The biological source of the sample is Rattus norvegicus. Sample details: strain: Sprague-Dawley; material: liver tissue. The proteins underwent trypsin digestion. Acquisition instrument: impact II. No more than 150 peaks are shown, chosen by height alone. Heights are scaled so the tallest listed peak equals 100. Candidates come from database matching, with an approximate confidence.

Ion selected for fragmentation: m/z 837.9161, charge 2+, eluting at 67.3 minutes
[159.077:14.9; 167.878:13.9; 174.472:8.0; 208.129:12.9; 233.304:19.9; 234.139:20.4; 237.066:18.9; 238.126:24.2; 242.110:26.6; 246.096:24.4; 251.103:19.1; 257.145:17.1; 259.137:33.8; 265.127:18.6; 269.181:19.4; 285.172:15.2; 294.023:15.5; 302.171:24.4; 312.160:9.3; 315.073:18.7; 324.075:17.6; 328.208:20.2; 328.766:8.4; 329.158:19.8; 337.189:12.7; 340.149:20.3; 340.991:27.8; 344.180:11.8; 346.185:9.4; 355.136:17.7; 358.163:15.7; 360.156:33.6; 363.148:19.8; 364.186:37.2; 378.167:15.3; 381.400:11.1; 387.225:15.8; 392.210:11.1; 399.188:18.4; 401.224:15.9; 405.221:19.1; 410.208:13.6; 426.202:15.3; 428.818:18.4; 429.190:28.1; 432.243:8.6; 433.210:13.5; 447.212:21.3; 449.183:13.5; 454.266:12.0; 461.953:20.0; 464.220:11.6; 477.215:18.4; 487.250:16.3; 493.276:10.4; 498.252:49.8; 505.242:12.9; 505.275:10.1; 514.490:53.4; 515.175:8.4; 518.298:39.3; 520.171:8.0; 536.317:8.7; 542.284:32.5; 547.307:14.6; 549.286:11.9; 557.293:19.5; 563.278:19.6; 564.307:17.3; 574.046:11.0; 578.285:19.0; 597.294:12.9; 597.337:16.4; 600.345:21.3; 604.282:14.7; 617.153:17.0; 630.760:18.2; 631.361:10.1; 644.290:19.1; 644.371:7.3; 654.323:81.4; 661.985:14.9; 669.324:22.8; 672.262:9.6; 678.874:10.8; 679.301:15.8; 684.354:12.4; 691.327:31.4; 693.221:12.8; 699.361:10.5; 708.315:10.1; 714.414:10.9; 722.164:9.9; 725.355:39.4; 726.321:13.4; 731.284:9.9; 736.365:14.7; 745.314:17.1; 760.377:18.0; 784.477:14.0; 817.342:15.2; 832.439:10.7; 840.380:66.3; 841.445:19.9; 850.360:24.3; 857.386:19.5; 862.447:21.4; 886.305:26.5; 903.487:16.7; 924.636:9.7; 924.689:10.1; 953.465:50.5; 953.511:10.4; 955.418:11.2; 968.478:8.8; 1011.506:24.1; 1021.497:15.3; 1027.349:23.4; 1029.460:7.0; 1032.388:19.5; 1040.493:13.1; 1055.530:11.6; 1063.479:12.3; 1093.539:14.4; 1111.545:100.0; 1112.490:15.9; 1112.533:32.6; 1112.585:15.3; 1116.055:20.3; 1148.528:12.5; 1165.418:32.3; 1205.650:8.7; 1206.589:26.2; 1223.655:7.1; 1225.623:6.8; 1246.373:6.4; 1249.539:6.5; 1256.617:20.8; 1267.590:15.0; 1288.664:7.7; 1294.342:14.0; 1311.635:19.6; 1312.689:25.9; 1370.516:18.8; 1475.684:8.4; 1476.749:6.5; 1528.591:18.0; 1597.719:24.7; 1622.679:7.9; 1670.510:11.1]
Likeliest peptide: SLYSLTGLDAGYSATR [90%]
PTMs: none | Chemical formula: C73H115N19O26 | Monoisotopic mass: 1673.8261 Da | Precursor error: -5.0 ppm | Share of listed intensity explained: 20% | Bonds covered: 7 of 15 | Protein: Sulfate anion transporter 1 (Slc26a1, P45380) | Protein's organism: Rattus norvegicus | Neutral mass: 1673.818 Da | Order taken from the database: S1-Y3, S4-L5, T6-G7, Y12-R16
Identified fragments:
* 259.137 = y2-17
* 302.171 = SLT internal
* 364.186 = b3
* 433.210 = b4-18
* 564.307 = b5
* 597.294 = y5
* 654.323 = y6
* 725.355 = y7
* 840.380 = y8
* 953.465 = y9
* 1021.497 = b10
* 1093.539 = y11-18
* 1111.545 = y11
* 1206.589 = y12-18
* 1311.635 = y13